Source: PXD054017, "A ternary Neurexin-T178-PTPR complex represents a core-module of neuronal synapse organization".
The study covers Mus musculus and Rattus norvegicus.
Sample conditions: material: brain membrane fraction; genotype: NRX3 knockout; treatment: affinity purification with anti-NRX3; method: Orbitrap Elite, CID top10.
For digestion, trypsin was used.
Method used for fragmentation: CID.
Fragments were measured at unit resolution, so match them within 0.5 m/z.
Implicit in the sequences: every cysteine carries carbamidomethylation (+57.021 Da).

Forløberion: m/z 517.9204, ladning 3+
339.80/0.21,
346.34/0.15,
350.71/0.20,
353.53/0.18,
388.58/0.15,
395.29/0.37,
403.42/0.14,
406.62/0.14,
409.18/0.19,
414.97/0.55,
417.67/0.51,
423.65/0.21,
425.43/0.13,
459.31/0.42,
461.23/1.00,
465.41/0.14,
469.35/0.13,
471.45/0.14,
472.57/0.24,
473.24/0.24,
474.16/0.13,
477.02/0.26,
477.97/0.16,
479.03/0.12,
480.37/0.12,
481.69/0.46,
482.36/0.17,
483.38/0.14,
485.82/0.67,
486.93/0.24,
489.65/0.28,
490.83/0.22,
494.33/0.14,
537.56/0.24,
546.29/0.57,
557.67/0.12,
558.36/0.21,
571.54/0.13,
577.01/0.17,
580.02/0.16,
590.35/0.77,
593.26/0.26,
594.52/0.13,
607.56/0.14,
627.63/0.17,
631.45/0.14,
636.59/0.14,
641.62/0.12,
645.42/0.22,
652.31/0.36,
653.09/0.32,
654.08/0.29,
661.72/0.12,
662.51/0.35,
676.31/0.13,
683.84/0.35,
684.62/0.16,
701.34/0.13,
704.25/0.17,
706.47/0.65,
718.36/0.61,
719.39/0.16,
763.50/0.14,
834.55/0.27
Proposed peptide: DLNHLLQQES(+27.99)GNR, 0.90
PTMs: formylation on S10
Error: -2.8 ppm
Matched intensity: 34%
Cleavages seen: 6 of 12
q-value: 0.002
Order taken from the database: D1-L2, N3-L6, G11-R13
Interpreted peaks: 346.34 = y(3) | 417.67 = b(7)²⁺ | 461.23 = y(4) | 480.37 = b(4) or y(8)²⁺ | 481.69 = b(8)²⁺ | 546.29 = b(9)²⁺ | 590.35 = y(5) | 662.51 = y(11)²⁺ | 706.47 = b(6) | 718.36 = y(6) | 719.39 = y(6) isotope | 834.55 = b(7)